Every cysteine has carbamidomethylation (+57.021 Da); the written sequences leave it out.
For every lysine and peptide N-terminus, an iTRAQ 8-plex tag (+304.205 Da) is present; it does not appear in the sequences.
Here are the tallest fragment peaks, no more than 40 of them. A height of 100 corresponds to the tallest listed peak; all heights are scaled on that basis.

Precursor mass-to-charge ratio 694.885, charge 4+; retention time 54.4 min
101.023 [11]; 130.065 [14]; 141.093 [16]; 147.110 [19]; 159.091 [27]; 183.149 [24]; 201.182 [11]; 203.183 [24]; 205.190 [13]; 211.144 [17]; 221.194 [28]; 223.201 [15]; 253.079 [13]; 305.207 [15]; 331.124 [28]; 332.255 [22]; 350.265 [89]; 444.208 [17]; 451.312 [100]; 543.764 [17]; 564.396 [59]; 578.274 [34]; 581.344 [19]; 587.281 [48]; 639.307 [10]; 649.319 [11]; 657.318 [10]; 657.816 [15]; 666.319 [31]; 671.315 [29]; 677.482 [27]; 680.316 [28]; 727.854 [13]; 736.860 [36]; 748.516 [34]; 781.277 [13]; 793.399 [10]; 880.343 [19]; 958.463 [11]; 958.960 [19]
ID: THENWNSWLLTNDIALIK
Match probability: 99%
Formula: C113[13C]14H198N32[15N]2O35; Calculated monoisotopic mass: 2775.5169 Da; Bonds covered: 10 of 17; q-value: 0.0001; Protein: Chymotrypsin BII (P36178); Residues: 120-137; Specificity: one end was not made by the enzyme
Matched peaks:
101.023 [11] unassigned; 130.065 [14] unassigned; 141.093 [16] unassigned; 147.110 [19] unassigned; 159.091 [27] immonium W; 183.149 [24] unassigned; 201.182 [11] unassigned; 203.183 [24] unassigned; 205.190 [13] unassigned; 211.144 [17] unassigned; 221.194 [28] unassigned; 223.201 [15] unassigned; 253.079 [13] unassigned; 305.207 [15] unassigned; 331.124 [28] int(TND); 332.255 [22] unassigned; 350.265 [89] unassigned; 444.208 [17] int(LTND); 451.312 [100] y1; 543.764 [17] b6^2+; 564.396 [59] y2; 578.274 [34] b7-H2O^2+; 581.344 [19] unassigned; 587.281 [48] b7^2+; 639.307 [10] unassigned; 649.319 [11] unassigned; 657.318 [10] unassigned; 657.816 [15] unassigned; 666.319 [31] unassigned; 671.315 [29] b8-H2O^2+; 677.482 [27] y3; 680.316 [28] b8^2+; 727.854 [13] b9-H2O^2+; 736.860 [36] b9^2+; 748.516 [34] y4; 781.277 [13] unassigned; 793.399 [10] b10^2+; 880.343 [19] unassigned; 958.463 [11] b13^2+; 958.960 [19] b13^2+ M+1

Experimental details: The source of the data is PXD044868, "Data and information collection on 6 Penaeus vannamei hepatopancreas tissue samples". Species of origin: Penaeus vannamei. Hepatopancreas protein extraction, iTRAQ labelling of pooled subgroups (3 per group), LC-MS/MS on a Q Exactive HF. Sample conditions: material: hepatopancreas; treatment: white spot syndrome virus infection; time: 12 h post infection. Peptides were generated by digestion with trypsin. Instrument used: Q Exactive HF.